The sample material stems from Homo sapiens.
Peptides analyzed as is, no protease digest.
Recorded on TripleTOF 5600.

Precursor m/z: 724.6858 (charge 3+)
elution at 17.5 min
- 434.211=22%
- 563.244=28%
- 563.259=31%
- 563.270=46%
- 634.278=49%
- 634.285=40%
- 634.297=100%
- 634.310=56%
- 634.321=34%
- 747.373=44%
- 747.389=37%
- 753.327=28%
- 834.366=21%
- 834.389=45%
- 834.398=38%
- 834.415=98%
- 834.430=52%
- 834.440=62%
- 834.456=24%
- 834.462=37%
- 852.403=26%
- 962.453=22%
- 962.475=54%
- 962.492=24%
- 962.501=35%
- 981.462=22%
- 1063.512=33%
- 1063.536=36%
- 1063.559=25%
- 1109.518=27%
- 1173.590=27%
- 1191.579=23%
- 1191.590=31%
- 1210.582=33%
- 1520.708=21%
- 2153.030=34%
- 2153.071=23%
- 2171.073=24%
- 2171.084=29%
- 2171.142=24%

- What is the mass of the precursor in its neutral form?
  With 1.00728 as the proton mass, (m/z − 1.00728) × 3 = 2171.036 Da.

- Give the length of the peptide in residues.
  Number of residues: 21.

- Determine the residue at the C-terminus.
  Residue: arginine (R).

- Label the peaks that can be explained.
  434.211 (y3) | 563.259 (y4) | 634.297 (y5) | 747.389 (y6) | 834.415 (y7) | 962.475 (y8) | 1063.512 (y9) | 1191.579 (y11) | 852.403 (b9) | 981.462 (b10) | 1109.518 (b12) | 1210.582 (b13) | 1173.590 (y11-H2O) | 1520.708 (b16-H2O)

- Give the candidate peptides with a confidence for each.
  DPSKPGGNVEGATQSLAEQMR
Estimated confidence: 0.99

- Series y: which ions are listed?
  y3, y4, y5, y6, y7, y8, y9 and y11.

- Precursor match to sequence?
  The m/z calculates to 724.6832, so the error is +3.6 ppm.

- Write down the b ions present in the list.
  b9, b10, b12 and b13.

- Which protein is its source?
  Sequestosome-1 (SQSTM1, Q13501), residues 292 to 312.